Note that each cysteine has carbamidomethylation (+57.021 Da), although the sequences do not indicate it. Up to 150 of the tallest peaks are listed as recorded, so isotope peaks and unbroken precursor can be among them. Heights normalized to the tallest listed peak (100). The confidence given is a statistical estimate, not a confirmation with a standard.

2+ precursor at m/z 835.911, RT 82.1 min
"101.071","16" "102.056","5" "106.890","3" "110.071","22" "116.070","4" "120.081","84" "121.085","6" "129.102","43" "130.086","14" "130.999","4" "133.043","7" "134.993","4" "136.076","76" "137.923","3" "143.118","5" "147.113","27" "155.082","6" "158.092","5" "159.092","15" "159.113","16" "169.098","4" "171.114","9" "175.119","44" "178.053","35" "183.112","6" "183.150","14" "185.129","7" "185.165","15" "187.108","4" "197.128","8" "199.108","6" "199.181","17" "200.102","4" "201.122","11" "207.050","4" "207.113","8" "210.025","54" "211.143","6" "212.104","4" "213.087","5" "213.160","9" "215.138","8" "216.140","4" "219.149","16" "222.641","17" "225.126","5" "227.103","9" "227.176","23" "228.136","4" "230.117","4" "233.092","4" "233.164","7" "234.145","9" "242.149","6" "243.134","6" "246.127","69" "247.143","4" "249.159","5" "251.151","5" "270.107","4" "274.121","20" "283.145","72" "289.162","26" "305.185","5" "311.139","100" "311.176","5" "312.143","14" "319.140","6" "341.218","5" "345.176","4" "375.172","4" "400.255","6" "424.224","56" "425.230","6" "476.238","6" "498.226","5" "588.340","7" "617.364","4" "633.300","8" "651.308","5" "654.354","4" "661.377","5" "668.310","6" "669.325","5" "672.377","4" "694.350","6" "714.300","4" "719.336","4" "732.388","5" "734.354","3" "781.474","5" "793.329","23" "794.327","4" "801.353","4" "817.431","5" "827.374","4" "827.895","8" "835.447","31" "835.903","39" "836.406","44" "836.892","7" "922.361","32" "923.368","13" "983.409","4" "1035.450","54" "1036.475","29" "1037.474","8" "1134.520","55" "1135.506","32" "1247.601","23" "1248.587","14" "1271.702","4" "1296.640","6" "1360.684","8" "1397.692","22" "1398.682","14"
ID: FYLIVIECTQDNR
Match confidence: confident
Other contenders: none in contention
Molecular formula: C74H115N19O23S
Backbone bonds with an ion: 9 of 12
Species: Homo sapiens
Order not fixed by the main ion series: F1-Y2, T9-D11
Annotation: y1 (175.119); y2 (289.162); y5 (633.300); y6 (793.329); y7 (922.361); y8 (1035.450); y9 (1134.520); y10 (1247.601); y11 (1360.684); b2 (311.139); b3 (424.224); y1-NH3 (158.092); a2 (283.145); internal IV-CO (185.165); internal LI-CO (199.181); internal IV (213.160); internal IE-CO (215.138); internal LI (227.176); internal IE (243.134); imm Q (101.071); imm E (102.056); imm F (120.081); imm C(cam) (133.043); imm Y (136.076); imm F+i (121.085); b2+i (312.143); b3+i (425.230); y6+i (794.327); y7+i (923.368)

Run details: In terms of species, the sample is from Homo sapiens. Sample details: material: colon tissue; method: LC-MS/MS, Q Exactive HF. Digestion: trypsin. Tandem mass spectra were obtained by HCD.